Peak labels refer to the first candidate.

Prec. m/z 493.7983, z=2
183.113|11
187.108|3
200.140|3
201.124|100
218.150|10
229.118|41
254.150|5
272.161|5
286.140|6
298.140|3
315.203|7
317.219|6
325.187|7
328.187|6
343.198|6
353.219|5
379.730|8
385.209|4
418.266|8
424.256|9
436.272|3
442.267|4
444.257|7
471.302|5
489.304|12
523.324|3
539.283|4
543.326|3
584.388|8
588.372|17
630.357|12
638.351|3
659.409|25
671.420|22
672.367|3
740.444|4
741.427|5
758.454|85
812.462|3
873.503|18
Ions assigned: 218.150 = y2, 317.219 = y3, 418.266 = y4, 489.304 = y5, 588.372 = y6, 659.409 = y7, 873.503 = y9, 229.118 = b2, 328.187 = b3, 200.140 = y2-H2O, 201.124 = a2, 254.150 = int(VAT-H2O), 272.161 = int(VAT), 286.140 = int(DVA), 343.198 = int(AVAT), 385.209 = int(DVAV)
Likeliest peptide: IDVAVATVAK, high
Modifications: none; Elemental formula: C44H79N11O14; Theoretical neutral mass: 985.5808 Da; Intensity explained: 55%; Bond coverage: 8 of 9; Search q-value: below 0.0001; Protein: Outer membrane protein OmpH (ompH, Q8KFR8); Precursor neutral mass: 985.582 Da
Probably co-isolated: DLSSLRPAK [z=2] - 315.203 = y3, 471.302 = y4, 584.388 = y5, 671.420 = y6, 672.367 = b6, 758.454 = y7

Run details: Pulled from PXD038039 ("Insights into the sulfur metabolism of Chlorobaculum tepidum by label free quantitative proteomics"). The origin of the sample is Chlorobaculum tepidum TLS. Experimental condition: material: whole cell lysate; time: 40 hours post incubation. Enzymatic digestion was performed using trypsin. MS/MS fragmentation: HCD.